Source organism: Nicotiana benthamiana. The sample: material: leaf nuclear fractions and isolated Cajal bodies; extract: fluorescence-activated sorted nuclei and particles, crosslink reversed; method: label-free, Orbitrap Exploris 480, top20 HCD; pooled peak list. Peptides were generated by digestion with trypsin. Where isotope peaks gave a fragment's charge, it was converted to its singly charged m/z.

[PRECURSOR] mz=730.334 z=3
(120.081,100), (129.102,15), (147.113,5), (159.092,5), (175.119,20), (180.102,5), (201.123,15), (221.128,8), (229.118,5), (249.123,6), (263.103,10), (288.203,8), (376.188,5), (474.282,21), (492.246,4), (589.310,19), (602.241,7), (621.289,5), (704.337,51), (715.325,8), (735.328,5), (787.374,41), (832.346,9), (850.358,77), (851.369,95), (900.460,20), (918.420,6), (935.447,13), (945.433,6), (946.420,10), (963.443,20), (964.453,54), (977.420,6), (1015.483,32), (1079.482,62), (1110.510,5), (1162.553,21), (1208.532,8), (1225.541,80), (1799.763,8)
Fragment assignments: 175.12 y1, 288.20 y2, 474.28 y3, 589.31 y4, 704.34 y5, 851.37 y6, 964.45 y7, 1079.48 y8, 249.12 b2, 492.25 b4, 621.29 b5, 735.33 b6, 850.36 b7, 963.44 b8, 1110.51 b9, 1225.54 b10, 787.37 y6-CH4SO, 900.46 y7-CH4SO, 1015.48 y8-CH4SO, 1162.55 y9-CH4SO, 832.35 b7-H2O, 945.43 b8-H2O, 946.42 b8-NH3, 221.13 a2, 935.45 a8, 201.12 internal DL-CO, 229.12 internal DL, 263.10 internal FD, 376.19 internal DLF, 120.08 imm(F), 159.09 imm(W)
Sequences that fit:
1. FTKDENDLFDIM(ox)DDWLR	99%
Elemental formula: C97H141N23O33S; Explained intensity: 92%; Cleavages seen: 14 of 16; Source protein: Photosystem II D2 protein (psbD, Q3C1I4); Residues: 8-24; Neutral mass: 2187.980 Da